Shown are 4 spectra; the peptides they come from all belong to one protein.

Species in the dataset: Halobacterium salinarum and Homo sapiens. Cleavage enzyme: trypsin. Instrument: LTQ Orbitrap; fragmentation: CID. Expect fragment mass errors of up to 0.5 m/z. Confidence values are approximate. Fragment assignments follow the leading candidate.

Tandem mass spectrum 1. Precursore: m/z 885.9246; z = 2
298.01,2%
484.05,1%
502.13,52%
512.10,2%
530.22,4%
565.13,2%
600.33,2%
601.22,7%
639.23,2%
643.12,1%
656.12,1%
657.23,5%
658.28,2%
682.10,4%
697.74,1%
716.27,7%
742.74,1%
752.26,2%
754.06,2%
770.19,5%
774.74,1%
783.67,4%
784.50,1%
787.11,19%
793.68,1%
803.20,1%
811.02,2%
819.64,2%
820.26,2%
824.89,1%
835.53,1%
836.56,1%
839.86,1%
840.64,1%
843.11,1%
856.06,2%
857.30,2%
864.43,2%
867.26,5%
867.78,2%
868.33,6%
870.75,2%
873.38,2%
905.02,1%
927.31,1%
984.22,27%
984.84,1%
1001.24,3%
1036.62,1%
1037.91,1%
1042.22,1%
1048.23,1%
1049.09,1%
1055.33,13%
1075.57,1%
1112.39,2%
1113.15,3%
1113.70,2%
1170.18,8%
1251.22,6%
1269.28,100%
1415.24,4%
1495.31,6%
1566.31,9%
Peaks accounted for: y4 (502.13), y5 (601.22), y6 (716.27), y7 (787.11), y9 (1001.24), y13 (1415.24), b6 (657.23), b7 (770.19), b9 (984.22), b10 (1055.33), b11 (1170.18), b12 (1269.28), b14 (1495.31), b15 (1566.31), y8-H2O (868.33), b6-H2O (639.23), b8-H2O (867.26), b12-H2O (1251.22), a8 (857.30), b6 13C (658.28)
Call: ELIEGDLDVADVPEAW (99%)

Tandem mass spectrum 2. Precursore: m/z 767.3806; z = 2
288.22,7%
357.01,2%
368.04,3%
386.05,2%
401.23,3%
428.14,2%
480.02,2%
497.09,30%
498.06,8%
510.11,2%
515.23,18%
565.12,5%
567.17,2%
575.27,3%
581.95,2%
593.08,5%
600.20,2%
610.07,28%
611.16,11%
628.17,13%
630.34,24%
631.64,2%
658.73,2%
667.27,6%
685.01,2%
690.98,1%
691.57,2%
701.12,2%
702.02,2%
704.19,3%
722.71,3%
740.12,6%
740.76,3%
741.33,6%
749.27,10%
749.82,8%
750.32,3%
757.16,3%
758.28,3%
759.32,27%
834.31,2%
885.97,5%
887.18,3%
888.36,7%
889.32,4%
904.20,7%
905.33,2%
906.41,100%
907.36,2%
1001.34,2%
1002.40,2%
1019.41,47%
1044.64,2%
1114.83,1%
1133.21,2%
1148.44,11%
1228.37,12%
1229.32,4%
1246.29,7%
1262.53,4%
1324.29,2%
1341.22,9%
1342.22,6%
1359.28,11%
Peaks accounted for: y2 (288.22), y3 (401.23), y5 (630.34), y6 (759.32), y7 (906.41), y8 (1019.41), y9 (1148.44), y10 (1262.53), y11 2+ (667.27), b6 (628.17), b8 (904.20), b10 (1133.21), b11 (1246.29), b12 (1359.28), y6-H2O (741.33), y7-H2O (888.36), b4-H2O (368.04), b5-H2O (497.09), b6-H2O (610.07), b7-H2O (757.16), b11-H2O (1228.37), y4 or b5 (515.23), b8 13C (905.33), y7 13C (907.36)
Call: EAANEIFEDNLIR (99%)

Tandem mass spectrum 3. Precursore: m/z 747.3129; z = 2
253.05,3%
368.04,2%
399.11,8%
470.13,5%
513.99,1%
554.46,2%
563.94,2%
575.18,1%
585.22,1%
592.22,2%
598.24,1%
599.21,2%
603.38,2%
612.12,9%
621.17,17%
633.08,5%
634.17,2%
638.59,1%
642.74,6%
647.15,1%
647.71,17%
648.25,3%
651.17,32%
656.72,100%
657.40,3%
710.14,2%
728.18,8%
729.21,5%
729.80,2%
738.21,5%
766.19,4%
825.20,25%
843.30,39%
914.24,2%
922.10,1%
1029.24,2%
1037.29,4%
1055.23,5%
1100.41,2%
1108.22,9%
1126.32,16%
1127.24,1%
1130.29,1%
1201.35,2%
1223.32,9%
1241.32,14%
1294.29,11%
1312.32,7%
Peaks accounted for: y2 (253.05), y3 (368.04), y6 (651.17), y7 (766.19), b6 (728.18), b7 (843.30), b9 (1055.23), b10 (1126.32), b11 (1241.32), b11 2+ (621.17), b12 (1312.32), b12 2+ (656.72), y6-H2O (633.08), y11-H2O 2+ (592.22), b6-H2O (710.14), b7-H2O (825.20), b9-H2O (1037.29), b10-H2O (1108.22), b11-H2O (1223.32), b11-H2O 2+ (612.12), b12-H2O (1294.29), b12-H2O 2+ (647.71), prec-H2O 2+ (738.21), y6-H2O 13C (634.17), b6 13C (729.21), b10 13C (1127.24)
Call: EYANHIDPDADAY (99%)

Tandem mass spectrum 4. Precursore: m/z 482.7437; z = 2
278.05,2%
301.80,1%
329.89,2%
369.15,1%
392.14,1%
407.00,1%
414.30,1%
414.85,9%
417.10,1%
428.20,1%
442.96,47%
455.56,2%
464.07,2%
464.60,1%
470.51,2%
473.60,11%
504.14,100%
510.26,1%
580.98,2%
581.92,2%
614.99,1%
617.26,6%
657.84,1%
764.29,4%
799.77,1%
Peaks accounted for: y4 (504.14), y5 (617.26), y6 (764.29), prec-H2O 2+ (473.60)
Call: EAFLPEMK (99%)

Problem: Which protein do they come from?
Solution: Metal-dependent carboxypeptidase (cxp, Q9HMB7, Halobacterium salinarum).

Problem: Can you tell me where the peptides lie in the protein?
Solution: EYANHIDPDADAY (144-156), EAFLPEMK (314-321), EAANEIFEDNLIR (337-349), ELIEGDLDVADVPEAW (370-385).

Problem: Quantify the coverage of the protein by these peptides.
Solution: covered=50; length=502 residues; coverage=10%